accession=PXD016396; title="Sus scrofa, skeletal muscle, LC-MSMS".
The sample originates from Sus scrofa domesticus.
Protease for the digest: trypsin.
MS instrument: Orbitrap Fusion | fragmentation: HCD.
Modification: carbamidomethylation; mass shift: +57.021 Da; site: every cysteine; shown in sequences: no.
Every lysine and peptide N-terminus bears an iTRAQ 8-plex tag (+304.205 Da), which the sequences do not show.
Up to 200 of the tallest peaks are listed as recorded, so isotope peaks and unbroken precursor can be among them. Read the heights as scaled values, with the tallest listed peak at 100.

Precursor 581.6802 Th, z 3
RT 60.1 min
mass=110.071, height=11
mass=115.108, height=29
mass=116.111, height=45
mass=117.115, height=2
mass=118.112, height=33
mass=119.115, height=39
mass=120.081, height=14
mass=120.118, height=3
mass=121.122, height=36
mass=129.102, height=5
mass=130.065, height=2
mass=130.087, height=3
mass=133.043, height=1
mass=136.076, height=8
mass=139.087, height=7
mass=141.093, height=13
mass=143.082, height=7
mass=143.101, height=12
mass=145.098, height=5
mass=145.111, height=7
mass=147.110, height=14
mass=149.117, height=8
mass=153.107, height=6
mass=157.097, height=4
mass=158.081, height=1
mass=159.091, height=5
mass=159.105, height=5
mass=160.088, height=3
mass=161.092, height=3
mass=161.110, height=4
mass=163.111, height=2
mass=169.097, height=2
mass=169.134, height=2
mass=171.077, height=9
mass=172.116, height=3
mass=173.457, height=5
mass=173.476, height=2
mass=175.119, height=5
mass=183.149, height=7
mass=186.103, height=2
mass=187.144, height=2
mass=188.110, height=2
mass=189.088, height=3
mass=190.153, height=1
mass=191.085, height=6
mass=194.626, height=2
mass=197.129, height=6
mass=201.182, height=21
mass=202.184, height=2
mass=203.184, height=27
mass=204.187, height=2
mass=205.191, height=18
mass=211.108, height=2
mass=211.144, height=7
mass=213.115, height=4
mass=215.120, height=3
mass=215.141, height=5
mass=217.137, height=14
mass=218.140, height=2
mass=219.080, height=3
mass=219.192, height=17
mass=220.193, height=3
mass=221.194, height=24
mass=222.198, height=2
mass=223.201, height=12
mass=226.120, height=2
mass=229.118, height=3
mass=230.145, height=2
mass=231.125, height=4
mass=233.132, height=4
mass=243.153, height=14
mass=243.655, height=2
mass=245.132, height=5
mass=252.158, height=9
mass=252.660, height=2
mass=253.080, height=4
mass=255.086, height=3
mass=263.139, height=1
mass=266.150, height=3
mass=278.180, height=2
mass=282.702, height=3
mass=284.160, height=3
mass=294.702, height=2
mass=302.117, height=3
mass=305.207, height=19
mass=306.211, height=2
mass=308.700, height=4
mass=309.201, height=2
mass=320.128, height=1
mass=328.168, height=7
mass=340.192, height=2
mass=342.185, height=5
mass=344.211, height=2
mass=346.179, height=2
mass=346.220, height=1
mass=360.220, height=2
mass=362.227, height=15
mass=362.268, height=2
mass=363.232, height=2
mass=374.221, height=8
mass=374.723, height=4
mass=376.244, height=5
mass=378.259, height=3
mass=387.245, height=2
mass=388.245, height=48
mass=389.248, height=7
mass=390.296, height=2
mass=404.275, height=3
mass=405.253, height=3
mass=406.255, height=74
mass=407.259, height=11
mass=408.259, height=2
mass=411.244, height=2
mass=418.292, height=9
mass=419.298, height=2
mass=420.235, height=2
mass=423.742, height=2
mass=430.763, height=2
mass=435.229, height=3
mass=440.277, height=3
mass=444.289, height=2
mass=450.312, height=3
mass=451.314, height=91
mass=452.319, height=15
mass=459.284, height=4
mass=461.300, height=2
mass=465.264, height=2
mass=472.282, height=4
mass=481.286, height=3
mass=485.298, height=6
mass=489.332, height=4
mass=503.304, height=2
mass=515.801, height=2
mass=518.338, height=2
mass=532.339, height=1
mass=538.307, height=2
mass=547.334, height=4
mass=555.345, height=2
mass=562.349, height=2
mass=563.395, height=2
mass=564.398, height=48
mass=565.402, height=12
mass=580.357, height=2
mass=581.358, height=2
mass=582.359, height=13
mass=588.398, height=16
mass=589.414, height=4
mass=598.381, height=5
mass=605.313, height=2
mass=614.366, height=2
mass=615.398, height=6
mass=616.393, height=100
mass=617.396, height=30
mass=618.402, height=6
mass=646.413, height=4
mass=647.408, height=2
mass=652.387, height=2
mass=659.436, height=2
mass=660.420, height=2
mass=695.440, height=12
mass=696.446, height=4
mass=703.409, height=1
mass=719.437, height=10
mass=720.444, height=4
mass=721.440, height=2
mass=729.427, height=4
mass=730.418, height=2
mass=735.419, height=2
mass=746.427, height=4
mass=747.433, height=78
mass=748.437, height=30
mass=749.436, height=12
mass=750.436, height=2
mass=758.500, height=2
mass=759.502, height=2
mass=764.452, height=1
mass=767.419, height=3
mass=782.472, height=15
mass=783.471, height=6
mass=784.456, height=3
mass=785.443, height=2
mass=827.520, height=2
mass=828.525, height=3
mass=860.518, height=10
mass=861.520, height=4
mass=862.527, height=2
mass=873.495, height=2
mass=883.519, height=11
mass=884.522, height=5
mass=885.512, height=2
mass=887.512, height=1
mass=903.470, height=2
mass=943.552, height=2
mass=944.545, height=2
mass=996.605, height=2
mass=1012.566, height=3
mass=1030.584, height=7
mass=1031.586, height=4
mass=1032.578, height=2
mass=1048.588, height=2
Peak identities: y1 +K at 451.314; y2 +L at 564.398; y2++ at 282.702; y3 +M at 695.440; y4 +S at 782.472; y5 +T at 883.519; y6 +I at 996.605; b1 +T at 406.255; b2 +P at 503.304; b3 +I at 616.393; b4 +M at 747.433; b5 +I at 860.518; b7 +TS at 1048.588; y4-H2O at 764.452; b2-H2O at 485.298; b3-H2O at 598.381; b4-H2O at 729.427; b6-H2O at 943.552; b7-H2O at 1030.584; a1 at 378.259; a3 at 588.398; a4 at 719.437; int. TS-CO at 161.092; int. TS-H2O at 171.077; int. PI-CO at 183.149; int. TS at 189.088; int. SM-CO at 191.085; int. PI at 211.144; int. IM-CO at 217.137; int. SM at 219.080; int. IM at 245.132; int. TSM-H2O at 302.117; int. TSM at 320.128; int. MIT-H2O at 328.168; int. PIM at 342.185; int. MIT at 346.179; reporter at 115.108; reporter at 116.111; reporter at 117.115; reporter at 118.112; reporter at 119.115; reporter at 120.118; reporter at 121.122; int. IM-CO 13C at 218.140; b1 13C at 407.259; b1 13C2 at 408.259; y1 13C at 452.319; y2 13C at 565.402; b3 13C at 617.396; b3 13C2 at 618.402; y3 13C at 696.446; a4 13C at 720.444; b4 13C at 748.437; b4 13C2 at 749.436; b4 13C3 at 750.436; y4 13C at 783.471; b5 13C at 861.520; b5 13C2 at 862.527; y5 13C at 884.522; b7-H2O 13C at 1031.586
Proposed peptide: TPIMITSMLK
Estimated probability: 99%
Formula: C64[13C]14H139N17[15N]2O20S2 | Theoretical neutral mass: 1742.0296 Da | Precursor error: -6.2 ppm | Bond coverage: 9 of 9 | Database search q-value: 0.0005 | Measured neutral mass: 1742.019 Da | Termini: one end was not made by the enzyme | Residues whose order the peaks leave open: none